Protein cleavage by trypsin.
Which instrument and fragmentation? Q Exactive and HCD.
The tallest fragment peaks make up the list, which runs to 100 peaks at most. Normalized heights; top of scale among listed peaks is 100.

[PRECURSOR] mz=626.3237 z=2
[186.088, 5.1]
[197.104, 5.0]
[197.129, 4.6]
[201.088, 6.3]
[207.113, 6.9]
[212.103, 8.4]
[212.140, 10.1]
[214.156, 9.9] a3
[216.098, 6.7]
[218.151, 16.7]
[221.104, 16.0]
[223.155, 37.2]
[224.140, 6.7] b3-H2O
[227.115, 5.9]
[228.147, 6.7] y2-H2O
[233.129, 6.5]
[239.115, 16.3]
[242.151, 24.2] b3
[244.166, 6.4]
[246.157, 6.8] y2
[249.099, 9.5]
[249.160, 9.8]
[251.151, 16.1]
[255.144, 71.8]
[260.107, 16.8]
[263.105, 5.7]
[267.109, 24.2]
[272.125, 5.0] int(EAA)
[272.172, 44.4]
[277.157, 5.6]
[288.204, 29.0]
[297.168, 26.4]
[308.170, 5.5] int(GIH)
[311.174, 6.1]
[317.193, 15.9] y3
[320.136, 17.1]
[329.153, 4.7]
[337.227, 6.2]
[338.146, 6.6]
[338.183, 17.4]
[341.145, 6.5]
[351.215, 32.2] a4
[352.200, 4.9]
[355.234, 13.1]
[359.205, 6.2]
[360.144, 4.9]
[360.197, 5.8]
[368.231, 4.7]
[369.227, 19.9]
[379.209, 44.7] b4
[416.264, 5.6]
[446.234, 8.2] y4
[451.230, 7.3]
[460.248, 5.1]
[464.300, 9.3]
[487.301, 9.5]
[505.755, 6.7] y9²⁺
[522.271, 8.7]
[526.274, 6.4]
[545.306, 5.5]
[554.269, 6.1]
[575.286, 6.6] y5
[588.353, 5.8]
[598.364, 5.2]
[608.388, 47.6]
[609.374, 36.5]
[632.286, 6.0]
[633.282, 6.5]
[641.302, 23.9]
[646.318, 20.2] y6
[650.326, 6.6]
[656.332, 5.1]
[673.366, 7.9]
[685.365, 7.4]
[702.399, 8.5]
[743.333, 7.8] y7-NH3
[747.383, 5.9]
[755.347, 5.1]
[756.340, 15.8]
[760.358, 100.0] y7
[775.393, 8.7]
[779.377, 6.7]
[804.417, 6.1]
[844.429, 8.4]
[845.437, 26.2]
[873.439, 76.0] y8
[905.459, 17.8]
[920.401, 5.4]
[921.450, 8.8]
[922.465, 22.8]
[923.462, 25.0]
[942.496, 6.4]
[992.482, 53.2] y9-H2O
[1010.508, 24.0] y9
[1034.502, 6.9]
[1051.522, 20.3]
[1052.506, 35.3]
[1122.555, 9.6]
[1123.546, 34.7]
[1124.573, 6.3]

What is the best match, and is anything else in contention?
AGIHINAEEAAR
Certainty: 99%

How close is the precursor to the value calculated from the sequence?
The error is -3.1 ppm, given a calculated m/z of 626.3257.